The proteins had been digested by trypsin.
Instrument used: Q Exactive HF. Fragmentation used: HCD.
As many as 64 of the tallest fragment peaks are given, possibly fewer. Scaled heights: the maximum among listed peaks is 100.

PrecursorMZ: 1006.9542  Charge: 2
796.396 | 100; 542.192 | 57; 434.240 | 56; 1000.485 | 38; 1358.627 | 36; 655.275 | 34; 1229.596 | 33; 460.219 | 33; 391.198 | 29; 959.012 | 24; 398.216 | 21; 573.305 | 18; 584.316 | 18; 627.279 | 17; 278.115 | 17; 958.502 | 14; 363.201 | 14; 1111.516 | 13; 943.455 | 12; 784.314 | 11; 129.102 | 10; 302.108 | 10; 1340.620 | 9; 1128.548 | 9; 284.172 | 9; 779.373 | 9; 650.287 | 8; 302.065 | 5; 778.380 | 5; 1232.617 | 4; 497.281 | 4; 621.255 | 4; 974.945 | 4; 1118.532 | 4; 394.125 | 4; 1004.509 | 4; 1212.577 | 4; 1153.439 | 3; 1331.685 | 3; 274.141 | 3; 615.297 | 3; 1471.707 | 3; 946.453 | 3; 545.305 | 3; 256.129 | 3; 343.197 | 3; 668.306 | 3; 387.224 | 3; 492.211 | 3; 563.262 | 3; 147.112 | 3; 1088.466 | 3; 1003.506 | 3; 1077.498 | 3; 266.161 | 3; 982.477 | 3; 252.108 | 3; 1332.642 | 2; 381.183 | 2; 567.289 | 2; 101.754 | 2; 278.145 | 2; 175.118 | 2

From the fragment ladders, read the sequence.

The precursor at m/z 1006.9542, charge 2+, has a neutral mass of 2011.894 Da.

Reading the y ions from the C-terminus, with water plus a proton (19.018) as the start:
y1 147.112: +128.094 = K
y2 284.172: +137.060 = H
y3 398.216: +114.044 = N
y4 497.281: +99.065 = V
y5 584.316: +87.035 = S
y7 796.396: +212.080 = a gap consistent with D + P
y8 943.455: +147.059 = F
y9 1000.485: +57.030 = G
y10 1128.548: +128.063 = Q
y11 1229.596: +101.048 = T
y12 1358.627: +129.031 = E
y13 1471.707: +113.080 = L/I
What remains between the final y ion and the whole peptide (MH+)? 541.19 = residues left unassigned

Take a proton (1.007) as the start and read the b series from the N-terminus:
b? 278.115: +277.108 = a gap consistent with N + Y
b? 391.198: +113.083 = L/I
b? 542.192: +150.994 = C(+47.98)
b? 655.275: +113.083 = L/I
b? 784.314: +129.039 = E

The steps fix [277.108 Da]LC[Trioxidation]LETQGF[212.080 Da]SVNHK, where a mass stands for residues that they leave open. I and L are not distinguished.

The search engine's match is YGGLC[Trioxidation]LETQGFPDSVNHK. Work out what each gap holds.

- YGG: calculated 277.106, observed 277.108
- PD: calculated 212.080, observed 212.080
Whole peptide: calculated 2011.895 Da, measured 2011.894.

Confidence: 0.90
What each peak is: 129.102 -> y(1)-H2O | 147.112 -> y(1) | 252.108 -> int NH | 266.161 -> y(2)-H2O | 278.115 -> b(3) | 284.172 -> y(2) | 363.201 -> a(4) | 381.183 -> y(3)-NH3 | 391.198 -> b(4) | 394.125 -> int C[Trioxidation]LE | 398.216 -> y(3) | 497.281 -> y(4) | 542.192 -> b(5) | 567.289 -> y(5)-NH3 | 584.316 -> y(5) | 615.297 -> y(11)^2+ | 627.279 -> a(6) | 650.287 -> int PDSVNH | 655.275 -> b(6) | 778.380 -> y(7)-H2O | 779.373 -> y(7)-NH3 | 784.314 -> b(7) | 796.396 -> y(7) | 943.455 -> y(8) | 982.477 -> y(9)-H2O | 1000.485 -> y(9) | 1111.516 -> y(10)-NH3 | 1128.548 -> y(10) | 1212.577 -> y(11)-NH3 | 1229.596 -> y(11) | 1340.620 -> y(12)-H2O | 1358.627 -> y(12) | 1471.707 -> y(13)